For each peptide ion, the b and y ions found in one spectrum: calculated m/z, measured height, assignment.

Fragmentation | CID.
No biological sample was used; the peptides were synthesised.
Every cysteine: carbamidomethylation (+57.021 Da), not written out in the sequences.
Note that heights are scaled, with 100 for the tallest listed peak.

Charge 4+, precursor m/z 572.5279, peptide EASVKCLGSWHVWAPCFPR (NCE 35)
(1255.589 1) [b11]
(1079.527 1) [y18(2+)]
(1044.009 1) [y17(2+)]
(1032.508 1) [y8]
(1008.466 1) [b17(2+)]
(1000.493 1) [y16(2+)]
(950.958 1) [y15(2+)]
(933.440 1) [y7]
(932.451 1) [b9]
(854.917 1) [b15(2+)]
(845.419 1) [b8]
(806.896 11) [y13(2+)]
(806.390 11) [b14(2+)]
(788.397 13) [b7]
(770.872 3) [b13(2+)]
(750.354 22) [y12(2+)]
(747.361 2) [y6]
(721.843 5) [y11(2+)]
(720.021 2) [y18(3+)]
(696.342 10) [y17(3+)]
(678.327 7) [y10(2+)]
(676.324 31) [y5]
(675.313 1) [b6]
(672.647 2) [b17(3+)]
(667.331 2) [y16(3+)]
(634.308 7) [y15(3+)]
(628.298 3) [b11(2+)]
(623.624 1) [b16(3+)]
(591.610 1) [y14(3+)]
(585.287 1) [y9(2+)]
(579.271 9) [y4]
(570.280 1) [b15(3+)]
(559.769 2) [b10(2+)]
(538.266 4) [y13(3+)]
(516.758 7) [y8(2+)]
(515.282 3) [b5]
(514.250 2) [b13(3+)]
(500.572 3) [y12(3+)]
(481.564 1) [y11(3+)]
(467.224 1) [y7(2+)]
(452.224 1) [b12(3+)]
(423.213 1) [b8(2+)]
(419.240 17) [y3]
(419.201 17) [b11(3+)]
(394.702 1) [b7(2+)]
(390.527 1) [y9(3+)]
(387.187 1) [b4]
(374.184 5) [y6(2+)]
(338.665 100) [y5(2+)]
(338.160 1) [b6(2+)]
(290.139 1) [y4(2+)]
(288.119 1) [b3]
(272.172 5) [y2]
(258.145 2) [b5(2+)]
(210.124 1) [y3(2+)]
(201.087 1) [b2]
(175.119 1) [y1]

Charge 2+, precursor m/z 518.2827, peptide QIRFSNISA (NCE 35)
(946.510 1) [b8]
(907.500 1) [y8]
(859.478 53) [b7]
(794.416 6) [y7]
(746.394 14) [b6]
(638.314 3) [y6]
(632.352 3) [b5]
(545.319 1) [b4]
(491.246 4) [y5]
(473.759 100) [b8(2+)]
(454.253 1) [y8(2+)]
(430.243 54) [b7(2+)]
(404.214 1) [y4]
(398.251 4) [b3]
(373.701 5) [b6(2+)]
(290.171 3) [y3]
(273.163 1) [b4(2+)]
(242.150 2) [b2]
(177.087 24) [y2]

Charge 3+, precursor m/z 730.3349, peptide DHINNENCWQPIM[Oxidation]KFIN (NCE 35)
(1521.654 1) [b12]
(1408.570 1) [b11]
(1311.517 3) [b10]
(1192.618 1) [y9]
(1183.458 2) [b9]
(1037.485 1) [y16(2+)]
(1028.972 100) [b16(2+)]
(1006.539 2) [y8]
(997.379 3) [b8]
(972.430 55) [b15(2+)]
(968.956 1) [y15(2+)]
(912.414 2) [y14(2+)]
(898.896 7) [b14(2+)]
(878.480 19) [y7]
(855.392 3) [y13(2+)]
(837.349 3) [b7]
(834.848 7) [b13(2+)]
(798.371 1) [y12(2+)]
(781.428 3) [y6]
(761.331 3) [b12(2+)]
(723.306 1) [b6]
(704.789 4) [b11(2+)]
(668.344 5) [y5]
(656.262 26) [b10(2+)]
(596.813 1) [y9(2+)]
(594.263 2) [b5]
(592.233 4) [b9(2+)]
(521.308 2) [y4]
(503.773 2) [y8(2+)]
(499.193 2) [b8(2+)]
(480.220 1) [b4]
(439.744 8) [y7(2+)]
(419.178 1) [b7(2+)]
(393.213 1) [y3]
(391.217 1) [y6(2+)]
(366.177 1) [b3]
(362.156 1) [b6(2+)]
(261.158 1) [y4(2+)]
(253.093 1) [b2]
(246.145 1) [y2]

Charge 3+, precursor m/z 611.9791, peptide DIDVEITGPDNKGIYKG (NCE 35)
(1354.649 1) [b13]
(1169.532 1) [b11]
(1149.590 1) [y11]
(1055.489 1) [b10]
(1048.542 1) [y10]
(991.521 1) [y9]
(940.462 1) [b9]
(894.468 1) [y8]
(843.409 1) [b8]
(815.902 1) [b15(2+)]
(803.410 100) [y15(2+)]
(786.388 2) [b7]
(779.441 1) [y7]
(745.896 10) [y14(2+)]
(734.370 1) [b14(2+)]
(696.362 9) [y13(2+)]
(685.340 1) [b6]
(677.828 1) [b13(2+)]
(665.398 1) [y6]
(649.317 1) [b12(2+)]
(631.841 5) [y12(2+)]
(575.299 8) [y11(2+)]
(572.256 1) [b5]
(537.303 4) [y5]
(524.775 8) [y10(2+)]
(496.264 2) [y9(2+)]
(480.282 1) [y4]
(443.214 2) [b4]
(390.224 1) [y7(2+)]
(367.198 1) [y3]
(344.145 3) [b3]
(333.203 1) [y6(2+)]
(269.155 1) [y5(2+)]
(229.118 5) [b2]
(204.134 1) [y2]
(184.102 1) [y3(2+)]

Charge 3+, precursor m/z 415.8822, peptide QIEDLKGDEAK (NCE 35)
(784.420 1) [b7]
(760.420 1) [y7]
(727.398 1) [b6]
(647.336 1) [y6]
(599.304 1) [b5]
(559.290 1) [y10(2+)]
(550.267 1) [b10(2+)]
(519.241 4) [y5]
(514.748 5) [b9(2+)]
(502.748 12) [y9(2+)]
(486.219 9) [b4]
(462.219 1) [y4]
(450.227 1) [b8(2+)]
(438.227 19) [y8(2+)]
(392.714 1) [b7(2+)]
(380.714 100) [y7(2+)]
(371.193 1) [b3]
(364.203 1) [b6(2+)]
(347.193 1) [y3]
(324.172 8) [y6(2+)]
(260.124 1) [y5(2+)]
(242.150 1) [b2]
(231.613 1) [y4(2+)]
(218.150 12) [y2]
(174.100 1) [y3(2+)]
(147.113 1) [y1]

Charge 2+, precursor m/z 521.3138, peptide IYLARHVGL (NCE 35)
(928.536 7) [y8]
(910.526 2) [b8]
(853.504 4) [b7]
(765.473 69) [y7]
(754.436 40) [b6]
(652.389 34) [y6]
(617.377 6) [b5]
(581.352 11) [y5]
(464.772 57) [y8(2+)]
(461.276 2) [b4]
(455.767 100) [b8(2+)]
(427.256 58) [b7(2+)]
(425.251 5) [y4]
(390.239 14) [b3]
(383.240 30) [y7(2+)]
(377.722 18) [b6(2+)]
(326.698 2) [y6(2+)]
(309.192 1) [b5(2+)]
(291.180 1) [y5(2+)]
(288.192 7) [y3]
(277.155 26) [b2]
(213.129 1) [y4(2+)]
(189.123 3) [y2]

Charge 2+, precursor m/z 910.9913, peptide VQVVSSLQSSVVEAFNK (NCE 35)
(1721.907 1) [y16]
(1674.870 4) [b16]
(1593.848 17) [y15]
(1560.827 13) [b15]
(1494.780 28) [y14]
(1413.758 16) [b14]
(1395.711 81) [y13]
(1342.721 19) [b13]
(1308.679 29) [y12]
(1221.647 22) [y11]
(1213.679 36) [b12]
(1114.610 10) [b11]
(1108.563 61) [y10]
(1015.542 5) [b10]
(980.505 74) [y9]
(928.510 14) [b9]
(893.473 100) [y8]
(861.457 5) [y16(2+)]
(841.478 29) [b8]
(806.441 24) [y7]
(797.428 12) [y15(2+)]
(747.894 4) [y14(2+)]
(713.419 25) [b7]
(707.372 59) [y6]
(698.359 1) [y13(2+)]
(611.327 1) [y11(2+)]
(608.304 67) [y5]
(600.335 3) [b6]
(513.303 5) [b5]
(479.261 35) [y4]
(447.240 1) [y8(2+)]
(426.271 14) [b4]
(408.224 26) [y3]
(327.203 19) [b3]
(261.156 5) [y2]

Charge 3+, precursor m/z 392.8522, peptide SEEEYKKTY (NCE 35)
(960.467 1) [y7]
(894.420 1) [b7]
(831.425 1) [y6]
(766.325 1) [b6]
(702.382 1) [y5]
(638.230 1) [b5]
(545.259 19) [y8(2+)]
(539.319 1) [y4]
(498.238 10) [b8(2+)]
(480.737 100) [y7(2+)]
(475.167 25) [b4]
(447.714 1) [b7(2+)]
(416.216 4) [y6(2+)]
(411.224 2) [y3]
(383.666 5) [b6(2+)]
(351.695 37) [y5(2+)]
(346.124 3) [b3]
(283.129 2) [y2]
(270.163 1) [y4(2+)]
(217.082 23) [b2]
(206.116 1) [y3(2+)]
(182.081 4) [y1]

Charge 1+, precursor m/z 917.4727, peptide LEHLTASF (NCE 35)
(804.389 1) [y7]
(752.394 69) [b7]
(675.346 33) [y6]
(665.362 100) [b6]
(594.325 31) [b5]
(538.287 1) [y5]
(493.277 26) [b4]
(425.203 1) [y4]
(380.193 20) [b3]
(324.155 1) [y3]

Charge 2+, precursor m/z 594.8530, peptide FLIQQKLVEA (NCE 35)
(1099.651 1) [b9]
(1041.630 1) [y9]
(970.608 82) [b8]
(928.546 28) [y8]
(871.540 20) [b7]
(815.462 19) [y7]
(758.456 4) [b6]
(687.404 13) [y6]
(630.361 10) [b5]
(559.345 21) [y5]
(550.329 100) [b9(2+)]
(521.319 12) [y9(2+)]
(502.302 9) [b4]
(485.808 19) [b8(2+)]
(464.777 16) [y8(2+)]
(436.274 7) [b7(2+)]
(431.250 3) [y4]
(408.235 1) [y7(2+)]
(374.244 9) [b3]
(344.205 1) [y6(2+)]
(318.166 7) [y3]
(280.176 1) [y5(2+)]
(261.160 24) [b2]
(219.098 11) [y2]

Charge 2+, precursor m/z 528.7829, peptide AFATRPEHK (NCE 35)
(910.453 76) [b8]
(838.453 28) [y7]
(773.394 100) [b7]
(767.416 18) [y6]
(547.299 17) [b5]
(510.267 23) [y4]
(493.264 39) [y8(2+)]
(455.730 36) [b8(2+)]
(419.730 19) [y7(2+)]
(413.214 4) [y3]
(391.198 12) [b4]
(387.201 6) [b7(2+)]
(333.688 14) [y5(2+)]
(290.150 2) [b3]
(284.172 37) [y2]
(219.113 17) [b2]

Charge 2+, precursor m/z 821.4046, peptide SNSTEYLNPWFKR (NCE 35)
(1467.690 2) [b12]
(1440.727 3) [y11]
(1353.695 7) [y10]
(1339.595 4) [b11]
(1252.647 17) [y9]
(1192.527 1) [b10]
(1123.605 55) [y8]
(1006.448 1) [b9]
(960.541 38) [y7]
(909.395 4) [b8]
(847.457 77) [y6]
(795.352 14) [b7]
(734.349 28) [b12(2+)]
(733.414 100) [y5]
(720.867 20) [y11(2+)]
(682.268 5) [b6]
(677.351 15) [y10(2+)]
(636.362 6) [y4]
(626.827 6) [y9(2+)]
(562.306 5) [y8(2+)]
(519.205 2) [b5]
(450.282 9) [y3]
(424.232 1) [y6(2+)]
(390.162 1) [b4]
(303.214 3) [y2]
(289.114 2) [b3]

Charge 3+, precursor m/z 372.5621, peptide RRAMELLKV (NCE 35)
(959.571 1) [y8]
(870.498 1) [b7]
(803.470 1) [y7]
(757.414 2) [b6]
(732.432 1) [y6]
(644.330 1) [b5]
(601.392 1) [y5]
(515.287 1) [b4]
(499.800 100) [b8(2+)]
(480.289 1) [y8(2+)]
(472.349 1) [y4]
(435.753 85) [b7(2+)]
(402.238 1) [y7(2+)]
(384.247 1) [b3]
(379.211 15) [b6(2+)]
(366.720 29) [y6(2+)]
(359.265 2) [y3]
(322.668 14) [b5(2+)]
(313.210 3) [b2]
(301.200 1) [y5(2+)]
(258.147 2) [b4(2+)]
(246.181 4) [y2]
(236.678 1) [y4(2+)]
(192.627 1) [b3(2+)]
(180.136 1) [y3(2+)]
(157.108 2) [b2(2+)]
(118.086 8) [y1]